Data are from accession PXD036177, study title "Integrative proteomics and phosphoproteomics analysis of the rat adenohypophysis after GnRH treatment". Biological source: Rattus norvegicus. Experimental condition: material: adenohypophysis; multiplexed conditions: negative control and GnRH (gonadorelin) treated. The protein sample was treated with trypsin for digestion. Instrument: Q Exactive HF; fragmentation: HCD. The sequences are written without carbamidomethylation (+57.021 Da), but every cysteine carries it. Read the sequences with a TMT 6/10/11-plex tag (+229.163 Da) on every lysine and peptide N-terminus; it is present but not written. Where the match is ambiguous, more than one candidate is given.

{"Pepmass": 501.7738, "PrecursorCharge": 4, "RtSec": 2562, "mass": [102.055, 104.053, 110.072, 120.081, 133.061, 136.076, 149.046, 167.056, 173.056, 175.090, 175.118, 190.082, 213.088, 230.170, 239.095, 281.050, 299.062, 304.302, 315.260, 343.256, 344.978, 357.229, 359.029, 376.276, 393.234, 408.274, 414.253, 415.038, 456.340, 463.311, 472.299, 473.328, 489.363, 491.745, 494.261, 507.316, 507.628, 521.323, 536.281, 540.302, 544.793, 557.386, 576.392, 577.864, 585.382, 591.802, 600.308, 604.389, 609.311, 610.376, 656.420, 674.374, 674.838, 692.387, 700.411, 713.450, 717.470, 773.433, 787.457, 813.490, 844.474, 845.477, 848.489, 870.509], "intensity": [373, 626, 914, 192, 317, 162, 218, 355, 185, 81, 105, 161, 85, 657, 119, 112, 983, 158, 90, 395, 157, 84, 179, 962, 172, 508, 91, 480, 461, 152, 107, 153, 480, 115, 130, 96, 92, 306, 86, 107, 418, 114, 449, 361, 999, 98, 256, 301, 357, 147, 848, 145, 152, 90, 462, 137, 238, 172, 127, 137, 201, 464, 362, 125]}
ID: LLEAMETCNHSLK, 99%
Mods: only the fixed ones; Molecular formula: C80[13C]8H148N20[15N]2O26S2; Calculated mass: 2003.0586 Da; Precursor error: +3.8 ppm; Cleavages seen: 12 of 12; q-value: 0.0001; Protein match: 5'-3' exoribonuclease 1 (Xrn1, D4ABN8); Location: 574-586; Taxon: Rattus norvegicus; Order not shown by the fragments: none
Peaks accounted for: immonium E (102.055), immonium M (104.053), immonium H (110.072), cleaved tag (230.170), a1 (315.260), b1 (343.256), y4++ (357.229), y1 (376.276), y5++ (414.253), b2 (456.340), y2 (489.363), y6++ (494.261), y7-NH3++ (536.281), y7++ (544.793), a3 (557.386), y3 (576.392), b3 (585.382), y8-H2O++ (600.308), y8++ (609.311), b4 (656.420), y9++ (674.838), y4 (713.450), b5 (787.457)